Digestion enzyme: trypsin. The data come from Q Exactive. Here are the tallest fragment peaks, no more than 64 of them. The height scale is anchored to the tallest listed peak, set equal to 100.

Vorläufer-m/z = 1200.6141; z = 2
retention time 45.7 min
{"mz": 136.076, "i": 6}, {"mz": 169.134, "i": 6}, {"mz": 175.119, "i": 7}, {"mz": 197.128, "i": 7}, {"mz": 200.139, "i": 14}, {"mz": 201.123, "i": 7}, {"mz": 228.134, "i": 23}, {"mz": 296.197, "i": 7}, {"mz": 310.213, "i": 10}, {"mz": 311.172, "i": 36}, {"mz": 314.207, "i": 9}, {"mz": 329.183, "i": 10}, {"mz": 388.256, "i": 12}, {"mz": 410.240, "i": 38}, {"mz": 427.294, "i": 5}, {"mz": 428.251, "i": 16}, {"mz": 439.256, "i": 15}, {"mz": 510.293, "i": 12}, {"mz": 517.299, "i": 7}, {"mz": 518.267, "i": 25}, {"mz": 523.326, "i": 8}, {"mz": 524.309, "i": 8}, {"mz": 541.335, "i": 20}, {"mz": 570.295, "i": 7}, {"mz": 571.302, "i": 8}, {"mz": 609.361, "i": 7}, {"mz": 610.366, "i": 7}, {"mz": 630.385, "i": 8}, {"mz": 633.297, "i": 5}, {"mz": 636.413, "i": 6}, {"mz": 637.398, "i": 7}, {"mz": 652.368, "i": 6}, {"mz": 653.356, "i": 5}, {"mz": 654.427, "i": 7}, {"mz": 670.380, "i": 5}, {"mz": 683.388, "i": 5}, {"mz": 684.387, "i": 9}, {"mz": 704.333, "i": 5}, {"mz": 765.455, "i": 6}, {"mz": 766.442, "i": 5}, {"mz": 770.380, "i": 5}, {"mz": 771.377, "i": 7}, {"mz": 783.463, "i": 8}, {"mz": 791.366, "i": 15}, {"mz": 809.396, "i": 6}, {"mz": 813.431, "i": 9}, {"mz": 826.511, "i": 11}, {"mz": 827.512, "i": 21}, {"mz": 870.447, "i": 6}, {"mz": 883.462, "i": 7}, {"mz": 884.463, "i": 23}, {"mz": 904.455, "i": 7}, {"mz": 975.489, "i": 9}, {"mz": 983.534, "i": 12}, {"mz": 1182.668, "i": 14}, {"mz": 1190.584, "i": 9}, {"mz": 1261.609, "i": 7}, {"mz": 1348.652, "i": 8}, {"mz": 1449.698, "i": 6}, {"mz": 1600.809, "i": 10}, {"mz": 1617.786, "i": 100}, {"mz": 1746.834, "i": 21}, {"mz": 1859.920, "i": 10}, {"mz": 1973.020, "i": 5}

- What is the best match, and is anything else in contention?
  NITVLLEPATSASQALSADSQQR
Probability correct: 0.90

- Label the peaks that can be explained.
  175.119,y1
200.139,a2
201.123,internal TV
228.134,b2
296.197,internal ITV-18
311.172,b3-18
314.207,internal ITV
329.183,b3
410.240,b4-18
427.294,internal ITVL
428.251,b4
518.267,y4
523.326,b5-18
524.309,b5-17
541.335,b5
633.297,y5
636.413,b6-18
637.398,b6-17
654.427,b6
704.333,y6
765.455,b7-18
766.442,b7-17
783.463,b7
791.366,y7
809.396,y16^2+
904.455,y8
975.489,y9
1190.584,y11
1261.609,y12
1348.652,y13
1449.698,y14
1617.786,y16
1746.834,y17
1859.920,y18
1973.020,y19